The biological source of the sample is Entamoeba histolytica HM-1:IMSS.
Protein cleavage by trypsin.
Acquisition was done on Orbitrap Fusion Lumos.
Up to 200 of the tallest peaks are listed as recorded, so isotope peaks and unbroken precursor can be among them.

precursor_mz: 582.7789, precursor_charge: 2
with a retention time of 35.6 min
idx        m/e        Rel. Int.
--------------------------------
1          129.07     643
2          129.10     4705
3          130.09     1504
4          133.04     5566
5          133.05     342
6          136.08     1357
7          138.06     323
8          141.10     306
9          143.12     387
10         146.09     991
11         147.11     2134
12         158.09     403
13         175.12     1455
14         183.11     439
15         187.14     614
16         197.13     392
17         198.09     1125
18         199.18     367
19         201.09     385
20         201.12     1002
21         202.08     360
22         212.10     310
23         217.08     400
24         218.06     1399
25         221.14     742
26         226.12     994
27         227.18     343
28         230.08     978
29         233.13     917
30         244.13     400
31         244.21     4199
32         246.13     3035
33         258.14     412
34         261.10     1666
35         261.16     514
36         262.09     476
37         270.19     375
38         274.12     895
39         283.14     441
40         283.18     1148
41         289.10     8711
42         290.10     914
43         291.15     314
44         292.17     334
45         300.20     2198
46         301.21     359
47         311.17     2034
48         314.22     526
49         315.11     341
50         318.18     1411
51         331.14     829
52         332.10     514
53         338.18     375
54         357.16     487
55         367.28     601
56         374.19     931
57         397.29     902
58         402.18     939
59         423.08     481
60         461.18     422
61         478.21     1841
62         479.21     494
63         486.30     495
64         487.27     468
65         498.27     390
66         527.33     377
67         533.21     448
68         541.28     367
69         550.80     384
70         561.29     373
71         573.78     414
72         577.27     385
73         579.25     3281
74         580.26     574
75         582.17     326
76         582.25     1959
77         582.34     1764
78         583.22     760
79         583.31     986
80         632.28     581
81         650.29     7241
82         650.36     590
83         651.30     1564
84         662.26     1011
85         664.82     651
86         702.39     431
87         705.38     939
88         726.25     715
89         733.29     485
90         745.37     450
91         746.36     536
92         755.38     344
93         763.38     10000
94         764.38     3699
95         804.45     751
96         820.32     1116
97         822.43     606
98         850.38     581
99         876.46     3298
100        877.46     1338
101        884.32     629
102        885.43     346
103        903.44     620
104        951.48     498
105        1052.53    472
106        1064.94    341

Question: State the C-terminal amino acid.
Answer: Lysine, i.e. K.

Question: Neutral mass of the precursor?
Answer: The calculation (m/z − 1.00728) × 2 returns 1163.543 Da.

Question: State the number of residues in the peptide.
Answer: A total of 11 residues.

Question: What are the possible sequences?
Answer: AGC[+57.0215]ILATC[+57.0215]GNK [99%]

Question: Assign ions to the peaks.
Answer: 129.07: b2; 129.10: y1-H2O; 130.09: y1-NH3; 133.04: immonium C(cam); 147.11: y1; 199.18: IL-CO internal; 218.06: GC[+57.0215] internal; 227.18: IL internal; 244.13: y2-NH3; 246.13: C[+57.0215]I-CO internal; 261.10: a3; 261.16: y2; 262.09: TC[+57.0215] internal; 274.12: C[+57.0215]I internal; 289.10: b3; 290.10: b3 M+1; 318.18: y3; 331.14: GC[+57.0215]I internal; 332.10: C[+57.0215]GN internal; 374.19: a4; 402.18: b4; 461.18: y4-NH3; 478.21: y4; 479.21: y4 M+1; 573.78: parent-H2O²⁺; 579.25: y5; 580.26: y5 M+1; 632.28: y6-H2O; 650.29: y6; 651.30: y6 M+1; 745.37: y7-H2O; 746.36: y7-NH3; 763.38: y7; 764.38: y7 M+1; 876.46: y8; 877.46: y8 M+1

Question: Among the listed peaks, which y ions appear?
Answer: y1, y2, y3, y4, y5, y6, y7 and y8.

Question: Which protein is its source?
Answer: Protein tyrosine kinase domain-containing protein (EHI_101280, C4M8B8), residues 568 to 578.